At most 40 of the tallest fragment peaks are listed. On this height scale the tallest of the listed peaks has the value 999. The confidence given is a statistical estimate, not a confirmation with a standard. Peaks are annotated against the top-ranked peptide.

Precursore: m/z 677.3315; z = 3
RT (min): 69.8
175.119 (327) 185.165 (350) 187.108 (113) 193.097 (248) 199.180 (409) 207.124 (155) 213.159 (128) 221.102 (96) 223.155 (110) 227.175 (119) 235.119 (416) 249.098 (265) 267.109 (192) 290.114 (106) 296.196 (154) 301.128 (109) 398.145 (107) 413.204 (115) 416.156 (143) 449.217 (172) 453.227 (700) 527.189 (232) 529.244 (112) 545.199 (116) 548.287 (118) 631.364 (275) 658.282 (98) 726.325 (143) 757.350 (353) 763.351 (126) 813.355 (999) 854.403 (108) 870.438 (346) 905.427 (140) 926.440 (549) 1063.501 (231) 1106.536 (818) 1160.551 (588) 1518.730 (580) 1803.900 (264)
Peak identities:
y1 175.119
a2 185.165
internal-PH-28 207.124
b2 213.159
internal-PH 235.119
internal-EH-18 249.098
internal-EH 267.109
internal-HY 301.128
internal-HYD 416.156
y3 453.227
internal-VEHY 529.244
internal-EHYD 545.199
y6 726.325
b6 757.350
y7 813.355
b7 870.438
y8 926.440
y9 1063.501
y10 1160.551
Best match: IVEHYDIPHISTGDMFR
How sure: 0.99
Chemical formula: C91H136N24O27S
Theoretical neutral mass: 2028.9727 Da
Precursor error: -0.0 ppm
Intensity explained: 58%
Bonds covered: 9 of 16
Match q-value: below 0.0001
From protein: Adenylate kinase (adk, A0A0B6AEB3)
Protein's organism: Priestia megaterium
Measured neutral mass: 2028.973 Da
Residues the ladder does not order: I1-V2, E3-D6, T12-D14, M15-F16

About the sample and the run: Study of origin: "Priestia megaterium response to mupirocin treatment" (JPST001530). Source organism: Priestia megaterium NBRC 15308 = ATCC 14581. The sample: strain: NBRC 15308 (ATCC 14581). The digestion used trypsin. Analysis was carried out on Q Exactive.